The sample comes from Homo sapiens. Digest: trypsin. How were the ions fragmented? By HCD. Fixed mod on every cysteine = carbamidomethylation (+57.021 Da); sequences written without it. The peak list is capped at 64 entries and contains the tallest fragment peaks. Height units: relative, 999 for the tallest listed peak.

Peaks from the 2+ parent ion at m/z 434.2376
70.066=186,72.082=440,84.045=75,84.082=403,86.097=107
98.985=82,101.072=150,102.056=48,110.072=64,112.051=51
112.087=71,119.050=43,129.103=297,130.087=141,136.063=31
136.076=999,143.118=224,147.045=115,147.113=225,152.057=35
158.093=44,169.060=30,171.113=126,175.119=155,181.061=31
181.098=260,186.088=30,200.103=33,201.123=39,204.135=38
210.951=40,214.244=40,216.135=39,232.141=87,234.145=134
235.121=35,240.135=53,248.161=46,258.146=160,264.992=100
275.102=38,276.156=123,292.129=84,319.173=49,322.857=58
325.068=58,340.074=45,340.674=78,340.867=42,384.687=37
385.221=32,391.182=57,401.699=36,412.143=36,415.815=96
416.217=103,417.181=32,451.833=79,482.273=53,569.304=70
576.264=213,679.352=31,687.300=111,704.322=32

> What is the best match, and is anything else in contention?
- VAQSPHTK (0.99)

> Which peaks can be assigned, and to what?
  147.113 y1
  248.161 y2
  385.221 y3
  482.273 y4
  569.304 y5
  171.113 b2
  129.103 y1-H2O
  130.087 y1-NH3
  679.352 y6-H2O
  340.674 y6-NH3++
  143.118 a2
  70.066 imm P
  72.082 imm V
  84.045 imm Q-NH3
  84.082 imm K-NH3
  101.072 imm Q
  110.072 imm H

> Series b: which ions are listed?
b2.

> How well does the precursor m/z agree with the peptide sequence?
The calculated m/z equals 434.2378; accordingly, the error equals -0.4 ppm.

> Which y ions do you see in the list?
y1, y2, y3, y4 and y5.